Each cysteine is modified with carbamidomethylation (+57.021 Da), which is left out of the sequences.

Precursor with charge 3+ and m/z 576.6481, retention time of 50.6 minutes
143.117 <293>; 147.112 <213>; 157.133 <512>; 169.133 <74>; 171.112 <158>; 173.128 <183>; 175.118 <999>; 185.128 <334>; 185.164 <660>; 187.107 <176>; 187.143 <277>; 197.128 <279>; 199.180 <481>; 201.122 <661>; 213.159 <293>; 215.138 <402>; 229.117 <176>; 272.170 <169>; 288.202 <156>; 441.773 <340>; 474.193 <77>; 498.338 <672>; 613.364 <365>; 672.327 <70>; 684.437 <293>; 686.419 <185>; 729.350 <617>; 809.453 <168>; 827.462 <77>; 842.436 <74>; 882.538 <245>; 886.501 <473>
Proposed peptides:
* SRDDVVGLDSSVILPR 0.99
PTMs: none; Mass error: +0.6 ppm; Matched intensity: 34%; Backbone bonds with an ion: 8 of 15; Order not fixed by the main ion series: S1-D4, D9-S10, S11-V12
Fragment assignments:
175.118  y1
498.338  y4
729.350  b7
886.501  y8
684.437  y6
272.170  y2
474.193  b4
842.436  b8
672.327  b6

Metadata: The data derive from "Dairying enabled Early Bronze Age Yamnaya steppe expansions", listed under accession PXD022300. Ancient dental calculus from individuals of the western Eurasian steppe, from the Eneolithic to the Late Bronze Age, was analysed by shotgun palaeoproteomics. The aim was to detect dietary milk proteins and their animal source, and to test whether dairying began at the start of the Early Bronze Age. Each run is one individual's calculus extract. Recorded for this sample: organism: Homo sapiens; material: dental calculus (ancient). The protease used was trypsin. MS instrument: Q Exactive HF.